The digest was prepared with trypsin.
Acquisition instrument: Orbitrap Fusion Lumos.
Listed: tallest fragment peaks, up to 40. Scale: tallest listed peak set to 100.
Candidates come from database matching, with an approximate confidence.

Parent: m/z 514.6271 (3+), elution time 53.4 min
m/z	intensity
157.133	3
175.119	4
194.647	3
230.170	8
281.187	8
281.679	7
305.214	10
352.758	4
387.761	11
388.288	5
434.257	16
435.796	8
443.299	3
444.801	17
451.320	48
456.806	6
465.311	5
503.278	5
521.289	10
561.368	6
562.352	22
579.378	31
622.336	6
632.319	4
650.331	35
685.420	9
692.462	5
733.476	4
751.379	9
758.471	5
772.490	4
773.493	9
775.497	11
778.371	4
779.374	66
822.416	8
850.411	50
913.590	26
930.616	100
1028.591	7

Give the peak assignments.
- y2-NH3 2+, 281.68
- whole tag, 305.21
- b1, 434.26
- y1, 451.32
- b2-H2O, 503.28
- b2, 521.29
- y2-H2O, 561.37
- y2-NH3, 562.35
- y2, 579.38
- a3, 622.34
- b3-H2O, 632.32
- b3, 650.33
- y3, 692.46
- a4, 751.38
- b4, 779.37
- a5, 822.42
- b5, 850.41

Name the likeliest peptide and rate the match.
[+304.2071]-ESEEALQK[+304.2071]
Est. probability: 0.99

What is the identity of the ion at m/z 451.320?
The signal at m/z 451.320 corresponds to y1, namely the last residue (K), charge 1+.